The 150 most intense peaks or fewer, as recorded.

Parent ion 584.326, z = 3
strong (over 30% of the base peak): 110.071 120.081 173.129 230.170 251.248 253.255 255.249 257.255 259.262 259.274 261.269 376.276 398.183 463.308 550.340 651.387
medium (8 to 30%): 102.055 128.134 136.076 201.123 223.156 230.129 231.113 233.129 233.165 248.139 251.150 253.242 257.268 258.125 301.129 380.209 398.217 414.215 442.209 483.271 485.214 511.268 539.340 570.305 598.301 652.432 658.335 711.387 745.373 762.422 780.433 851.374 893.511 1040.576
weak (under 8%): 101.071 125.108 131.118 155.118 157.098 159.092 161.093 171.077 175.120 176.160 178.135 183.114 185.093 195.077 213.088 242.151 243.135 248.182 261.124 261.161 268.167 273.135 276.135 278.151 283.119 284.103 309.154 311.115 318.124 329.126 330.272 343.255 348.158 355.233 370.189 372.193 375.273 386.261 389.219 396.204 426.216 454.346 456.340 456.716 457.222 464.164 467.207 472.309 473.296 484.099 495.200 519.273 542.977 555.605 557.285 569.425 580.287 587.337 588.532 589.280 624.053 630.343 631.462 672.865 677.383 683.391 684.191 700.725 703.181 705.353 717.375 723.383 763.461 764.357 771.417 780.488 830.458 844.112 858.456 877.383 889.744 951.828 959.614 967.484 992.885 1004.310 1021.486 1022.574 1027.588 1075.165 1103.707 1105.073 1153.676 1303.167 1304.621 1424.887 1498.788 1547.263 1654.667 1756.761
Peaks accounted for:
| m/z | ion |
|---|---|
| 110.071 | Imm-H |
| 463.308 | y2 |
| 376.276 | y1 |
| 550.340 | y3 |
| 230.170 | cleaved tag |
| 120.081 | Imm-F |
| 398.183 | internal-PYH |
| 651.387 | y4 |
| 173.129 | a2 |
| 511.268 | internal-PYHL |
| 780.433 | y5 |
| 223.156 | y2-H2O++ |
| 128.134 | reporter |
| 598.301 | b5 |
| 658.335 | internal-PYHLF |
| 201.123 | b2 |
| 136.076 | Imm-Y |
| 893.511 | y6 |
| 102.055 | Imm-E |
| 762.422 | y5-H2O |
| 398.217 | internal-HLF |
| 1040.576 | y7 |
| 570.305 | a5 |
| 485.214 | internal-SPYH |
| 414.215 | internal-YHL |
| 711.387 | b6 |
| 1153.676 | y8 |
| 1022.574 | y7-H2O |
| 858.456 | b7 |
| 183.114 | b2-H2O |
| 771.417 | internal-PYHLFI |
| 830.458 | a7 |
| 683.391 | a6 |
| 348.158 | internal-SPY |
| 580.287 | b5-H2O |
Peptide: LSPYHLFIETSSK(tmt)
Assignment confidence: 99%
PTMs: a TMT 6/10/11-plex tag on K13; Elemental formula: C79[13C]4H128N17[15N]O23; Share of listed intensity explained: 46%; Cleavages seen: 9 of 12; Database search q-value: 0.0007; From protein: Coactosin-like protein (MGAL_10B065648, A0A8B6FSW2); Location: 111-123; Residues the ladder does not order: L1-S2, P3-H5

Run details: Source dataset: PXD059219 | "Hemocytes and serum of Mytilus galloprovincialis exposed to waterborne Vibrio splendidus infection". The origin of the sample is Mytilus galloprovincialis. Recorded for this sample: run type: fraction series; material: hemocytes; tmt mix: 5 control and 5 Vibrio splendidus infected pools; fraction: high pH fraction 6. The digestion used trypsin. The measurements were made on LTQ Orbitrap Elite.